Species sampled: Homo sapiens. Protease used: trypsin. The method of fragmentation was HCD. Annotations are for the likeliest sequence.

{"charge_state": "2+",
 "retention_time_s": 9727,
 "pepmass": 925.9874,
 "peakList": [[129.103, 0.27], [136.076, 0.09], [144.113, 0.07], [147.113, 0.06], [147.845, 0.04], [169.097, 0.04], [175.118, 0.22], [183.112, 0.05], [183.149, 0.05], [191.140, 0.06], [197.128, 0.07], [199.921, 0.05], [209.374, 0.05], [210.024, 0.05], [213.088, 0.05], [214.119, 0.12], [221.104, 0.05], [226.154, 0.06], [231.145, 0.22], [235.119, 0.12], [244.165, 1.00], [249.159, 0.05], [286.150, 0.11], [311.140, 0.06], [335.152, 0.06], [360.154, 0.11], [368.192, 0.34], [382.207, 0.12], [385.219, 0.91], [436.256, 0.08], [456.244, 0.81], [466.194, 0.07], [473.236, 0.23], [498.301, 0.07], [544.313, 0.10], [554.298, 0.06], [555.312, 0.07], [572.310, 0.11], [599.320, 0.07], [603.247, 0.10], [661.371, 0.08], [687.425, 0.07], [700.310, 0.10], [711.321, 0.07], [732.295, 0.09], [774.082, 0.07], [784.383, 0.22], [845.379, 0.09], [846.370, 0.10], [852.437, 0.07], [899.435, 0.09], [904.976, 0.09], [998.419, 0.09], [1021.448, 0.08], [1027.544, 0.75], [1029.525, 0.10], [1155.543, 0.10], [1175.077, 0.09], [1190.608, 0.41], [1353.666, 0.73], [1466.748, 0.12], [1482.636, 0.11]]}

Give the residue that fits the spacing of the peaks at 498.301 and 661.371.
The gap amounts to 163.070; the matching residue is tyrosine (Y) at residue mass 163.063.

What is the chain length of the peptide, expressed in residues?
15 residues long.

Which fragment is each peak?
y_1-H2O = 129.103 | immonium Y = 136.076 | y_1 = 147.113 | internal VP = 197.128 | internal PD = 213.088 | y_2-H2O = 226.154 | y_2 = 244.165 | internal PDF = 360.154 | b_3-NH3 = 368.192 | b_3 = 385.219 | y_4 = 456.244 | internal PDFI = 473.236 | b_4 = 498.301 | y_5 = 555.312 | internal PDFIV = 572.310 | b_5 = 661.371 | y_9 = 1027.544 | y_10 = 1190.608 | y_11 = 1353.666 | y_12 = 1466.748

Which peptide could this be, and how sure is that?
(carb)-VNKIYYPDFIVPDPK - good, 90%; or VNK(carb)IYYPDFIVPDPK - speculative, 5%